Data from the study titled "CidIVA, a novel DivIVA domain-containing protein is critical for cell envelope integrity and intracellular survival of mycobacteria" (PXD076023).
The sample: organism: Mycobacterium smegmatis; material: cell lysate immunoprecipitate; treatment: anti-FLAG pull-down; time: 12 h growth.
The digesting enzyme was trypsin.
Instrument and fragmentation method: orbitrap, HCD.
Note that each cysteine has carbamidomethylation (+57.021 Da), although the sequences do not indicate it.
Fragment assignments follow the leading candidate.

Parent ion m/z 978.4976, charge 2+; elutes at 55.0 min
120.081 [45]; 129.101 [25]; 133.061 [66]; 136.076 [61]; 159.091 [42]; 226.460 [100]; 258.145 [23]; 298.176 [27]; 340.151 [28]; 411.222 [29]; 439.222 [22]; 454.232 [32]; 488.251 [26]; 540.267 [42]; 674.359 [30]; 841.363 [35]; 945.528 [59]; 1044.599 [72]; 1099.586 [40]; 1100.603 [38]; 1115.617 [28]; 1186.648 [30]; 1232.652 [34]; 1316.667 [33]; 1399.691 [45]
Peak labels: 129.101 = y1-H2O, 258.145 = y2-H2O, 340.151 = b3, 411.222 = a4, 439.222 = b4, 540.267 = b5, 674.359 = y6, 841.363 = b8, 945.528 = y9, 1044.599 = y10, 1115.617 = y11, 1186.648 = y12, 1399.691 = y14-NH3
ID: [-17.0265]-QLDVTDDAAVTAVVAEVEK
Confidence in the match: probable
Close rivals: none
Formula: C84H138N20O33 | Calculated monoisotopic mass: 1954.9735 Da | Mass error: +3.6 ppm | Order not shown by the fragments: Q1-D3, T11-V13, V14-K19